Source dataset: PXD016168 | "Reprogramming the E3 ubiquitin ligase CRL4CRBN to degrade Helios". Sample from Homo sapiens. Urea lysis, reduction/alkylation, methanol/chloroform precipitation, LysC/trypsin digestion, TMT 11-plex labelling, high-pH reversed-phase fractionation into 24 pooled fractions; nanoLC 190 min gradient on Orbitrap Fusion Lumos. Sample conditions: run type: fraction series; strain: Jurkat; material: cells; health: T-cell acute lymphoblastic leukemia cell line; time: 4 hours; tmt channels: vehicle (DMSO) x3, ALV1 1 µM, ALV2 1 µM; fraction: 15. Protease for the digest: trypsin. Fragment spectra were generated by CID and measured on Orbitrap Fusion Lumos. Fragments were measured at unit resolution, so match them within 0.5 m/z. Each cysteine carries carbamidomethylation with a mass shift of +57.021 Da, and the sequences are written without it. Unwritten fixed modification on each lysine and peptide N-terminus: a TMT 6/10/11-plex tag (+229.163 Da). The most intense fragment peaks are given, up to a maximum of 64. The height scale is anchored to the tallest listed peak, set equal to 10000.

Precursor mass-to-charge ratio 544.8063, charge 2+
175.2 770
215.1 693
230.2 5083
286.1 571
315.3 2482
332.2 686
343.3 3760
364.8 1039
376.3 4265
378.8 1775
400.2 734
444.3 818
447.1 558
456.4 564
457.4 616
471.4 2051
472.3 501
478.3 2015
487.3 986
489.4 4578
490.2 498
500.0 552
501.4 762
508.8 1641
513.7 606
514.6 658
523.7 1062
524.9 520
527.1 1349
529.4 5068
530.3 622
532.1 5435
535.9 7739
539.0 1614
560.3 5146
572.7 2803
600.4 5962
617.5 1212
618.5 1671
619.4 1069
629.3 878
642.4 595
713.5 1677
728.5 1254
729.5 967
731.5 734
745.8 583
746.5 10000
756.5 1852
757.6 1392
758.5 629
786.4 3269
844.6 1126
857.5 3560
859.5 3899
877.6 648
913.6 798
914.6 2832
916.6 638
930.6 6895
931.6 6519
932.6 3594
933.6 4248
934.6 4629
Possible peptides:
1) LGEAWAGR, probability 99%
Elemental formula: C46[13C]4H78N13[15N]O13
Theoretical neutral mass: 1087.5977 Da
Bonds covered: 7 of 7
Source protein: TATA box-binding protein-associated factor RNA polymerase I subunit C (TAF1C, Q15572)
Position in protein: 721-728
Protein's organism: Homo sapiens
Observed mass: 1087.598 Da
Stretches of unproven order: none
Peaks accounted for: 746.5 -> y(7), 535.9 -> precursor-H2O++, 600.4 -> b(4), 560.3 -> y(5), 529.4 -> b(3), 489.4 -> y(4), 343.3 -> b(1), 857.5 -> b(6), 786.4 -> b(5), 914.6 -> b(7), 315.3 -> a(1), 728.5 -> y(7)-H2O, 364.8 -> y(7)-H2O++, 175.2 -> y(1), 501.4 -> a(3), 400.2 -> b(2), 215.1 -> y(2)-NH3, 530.3 -> b(3) iso1, 286.1 -> y(3)-NH3, 490.2 -> y(4) iso1